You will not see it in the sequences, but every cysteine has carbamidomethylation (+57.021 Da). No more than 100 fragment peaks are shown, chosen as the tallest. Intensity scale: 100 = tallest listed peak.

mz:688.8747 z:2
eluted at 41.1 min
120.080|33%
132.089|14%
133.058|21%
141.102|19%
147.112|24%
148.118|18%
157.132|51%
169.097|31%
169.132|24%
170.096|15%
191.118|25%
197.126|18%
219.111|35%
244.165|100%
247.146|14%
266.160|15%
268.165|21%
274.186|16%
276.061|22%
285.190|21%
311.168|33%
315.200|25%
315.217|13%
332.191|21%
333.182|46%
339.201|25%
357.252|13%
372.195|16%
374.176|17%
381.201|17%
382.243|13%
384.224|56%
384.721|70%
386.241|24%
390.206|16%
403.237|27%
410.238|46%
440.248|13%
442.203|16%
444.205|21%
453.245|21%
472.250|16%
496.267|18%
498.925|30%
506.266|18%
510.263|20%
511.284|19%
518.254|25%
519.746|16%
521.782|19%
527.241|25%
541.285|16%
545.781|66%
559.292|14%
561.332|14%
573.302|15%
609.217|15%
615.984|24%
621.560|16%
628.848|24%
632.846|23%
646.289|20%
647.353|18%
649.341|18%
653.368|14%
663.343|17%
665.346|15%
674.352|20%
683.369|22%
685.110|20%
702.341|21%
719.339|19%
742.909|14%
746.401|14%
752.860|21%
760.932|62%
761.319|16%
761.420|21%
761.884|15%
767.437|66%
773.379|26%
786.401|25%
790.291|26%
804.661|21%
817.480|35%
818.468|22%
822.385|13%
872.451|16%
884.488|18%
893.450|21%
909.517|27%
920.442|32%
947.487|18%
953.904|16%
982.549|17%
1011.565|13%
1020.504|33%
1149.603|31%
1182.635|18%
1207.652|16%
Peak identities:
244.165: y2
1020.504: b9
120.080: Imm-F
1149.603: y10
527.241: b5-H2O
786.401: b7
147.112: y1
444.205: b4
357.252: y3
First choice: (+43.01)-AIDTTQLFSLPK (25%)

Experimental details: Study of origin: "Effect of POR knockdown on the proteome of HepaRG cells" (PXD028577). organism=Homo sapiens. Experimental condition: strain: HepaRG; material: differentiated HepaRG cells; genotype: vector control. The peptides come from proteins digested with trypsin. The peptides were measured on 6550 iFunnel Q-TOF LC/MS.